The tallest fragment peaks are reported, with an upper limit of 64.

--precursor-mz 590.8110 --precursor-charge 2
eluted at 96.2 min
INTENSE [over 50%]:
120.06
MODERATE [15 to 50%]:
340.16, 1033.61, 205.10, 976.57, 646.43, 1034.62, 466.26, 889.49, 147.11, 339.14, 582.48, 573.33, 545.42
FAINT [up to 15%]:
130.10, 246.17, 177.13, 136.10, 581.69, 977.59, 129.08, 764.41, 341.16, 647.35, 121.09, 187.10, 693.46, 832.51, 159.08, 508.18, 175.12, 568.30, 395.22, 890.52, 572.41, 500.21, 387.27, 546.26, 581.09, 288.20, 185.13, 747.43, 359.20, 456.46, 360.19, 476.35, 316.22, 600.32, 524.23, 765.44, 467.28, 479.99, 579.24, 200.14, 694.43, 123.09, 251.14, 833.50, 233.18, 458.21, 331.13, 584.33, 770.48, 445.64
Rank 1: FGSGWTWLVK (very high)
Chemical formula: C59H81N13O13
Precursor error: -0.2 ppm
Bonds covered: 9 of 9
Precursor neutral mass: 1179.607 Da
Stretches of unproven order: none
Assignments: 129.08 y1-H2O, 130.10 y1-NH3, 147.11 y1, 159.08 imm(W), 177.13 a2, 187.10 b2-H2O, 205.10 b2, 246.17 y2, 331.13 b4-H2O, 359.20 y3, 545.42 y4, 581.69 parent-H2O++, 646.43 y5, 647.35 y5 13C, 832.51 y6, 833.50 y6 13C, 889.49 y7, 890.52 y7 13C, 976.57 y8, 977.59 y8 13C, 1033.61 y9

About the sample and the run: Proteins were subjected to digestion with trypsin. Instrument used: Orbitrap Fusion. Fragmentation used: HCD. The fragment scans are low resolution (about ±0.5 m/z).